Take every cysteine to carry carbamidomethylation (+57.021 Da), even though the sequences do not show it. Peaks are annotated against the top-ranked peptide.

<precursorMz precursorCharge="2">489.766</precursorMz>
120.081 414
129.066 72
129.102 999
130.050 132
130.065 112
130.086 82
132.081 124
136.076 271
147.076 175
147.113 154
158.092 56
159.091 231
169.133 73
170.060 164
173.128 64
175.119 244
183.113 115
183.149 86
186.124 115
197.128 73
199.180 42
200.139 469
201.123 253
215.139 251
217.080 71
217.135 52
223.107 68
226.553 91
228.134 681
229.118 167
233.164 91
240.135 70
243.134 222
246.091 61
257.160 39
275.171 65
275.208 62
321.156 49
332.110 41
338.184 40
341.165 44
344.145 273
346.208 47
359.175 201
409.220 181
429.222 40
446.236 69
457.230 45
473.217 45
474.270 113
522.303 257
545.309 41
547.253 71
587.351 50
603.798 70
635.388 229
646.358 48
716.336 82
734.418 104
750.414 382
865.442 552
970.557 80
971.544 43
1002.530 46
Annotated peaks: imm(Y) = 136.08, y1-NH3 = 158.09, y1 = 175.12, a2 = 201.12, b2 = 229.12, y2-NH3 = 321.16, y2 = 338.18, b3 = 344.15, y3 = 409.22, b4 = 457.23, y4 = 522.30, y5 = 635.39, y6 = 750.41, y7 = 865.44
Suggested sequence: IDDLIAYR
Probability correct: 0.99
Calculated mass: 977.5182 Da; Matched intensity: 31%; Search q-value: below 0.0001; Source protein: Glutamate dehydrogenase (Ferpe_1357, H9UD41); Residues: 264-271; Organism: Fervidobacterium pennivorans; Neutral mass: 977.517 Da; Stretches of unproven order: none

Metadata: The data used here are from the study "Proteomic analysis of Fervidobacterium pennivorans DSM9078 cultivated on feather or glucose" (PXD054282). The sample originates from Fervidobacterium pennivorans DSM 9078. Sample conditions: strain: DSM 9078; genome: CP003260. Digestion enzyme: trypsin. The experiment used Orbitrap Exploris 480 as its mass spectrometer.